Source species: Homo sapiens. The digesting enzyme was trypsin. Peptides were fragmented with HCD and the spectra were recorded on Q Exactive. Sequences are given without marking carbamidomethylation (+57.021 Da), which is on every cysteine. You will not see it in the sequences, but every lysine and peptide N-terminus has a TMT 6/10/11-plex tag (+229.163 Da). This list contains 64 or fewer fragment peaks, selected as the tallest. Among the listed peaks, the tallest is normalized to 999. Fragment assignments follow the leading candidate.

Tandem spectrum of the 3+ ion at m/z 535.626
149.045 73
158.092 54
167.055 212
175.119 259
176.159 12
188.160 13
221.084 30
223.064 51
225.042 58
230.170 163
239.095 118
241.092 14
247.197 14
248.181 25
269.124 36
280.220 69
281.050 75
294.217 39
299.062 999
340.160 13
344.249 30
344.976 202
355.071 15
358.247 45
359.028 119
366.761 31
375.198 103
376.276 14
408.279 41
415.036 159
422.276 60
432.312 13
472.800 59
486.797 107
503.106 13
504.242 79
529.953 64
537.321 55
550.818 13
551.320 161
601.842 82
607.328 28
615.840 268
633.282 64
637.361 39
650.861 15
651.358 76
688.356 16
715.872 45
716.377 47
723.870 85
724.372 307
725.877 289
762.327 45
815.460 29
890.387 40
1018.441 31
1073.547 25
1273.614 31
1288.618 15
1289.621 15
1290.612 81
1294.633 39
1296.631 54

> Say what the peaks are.
y1	175.119
y3	375.198
y4	504.242
y5	633.282
y6	762.327
y7	890.387
y8	1018.441
b1 2+	294.217
b2 2+	358.247
b3 2+	422.276
b4 2+	486.797
b5 2+	551.320
b6 2+	615.840
b7 2+	651.358
y1-NH3	158.092
b6-NH3 2+	607.328
parent-NH3 3+	529.953
cleaved tag	230.170

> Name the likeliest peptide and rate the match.
KQQEEEAER
Posterior probability: 99%

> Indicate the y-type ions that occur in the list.
y1, y3, y4, y5, y6, y7 and y8.

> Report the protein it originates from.
Unconventional myosin-VI (MYO6, Q9UM54), residues 917 to 925.

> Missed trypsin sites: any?
Count: 1. Location: after K1.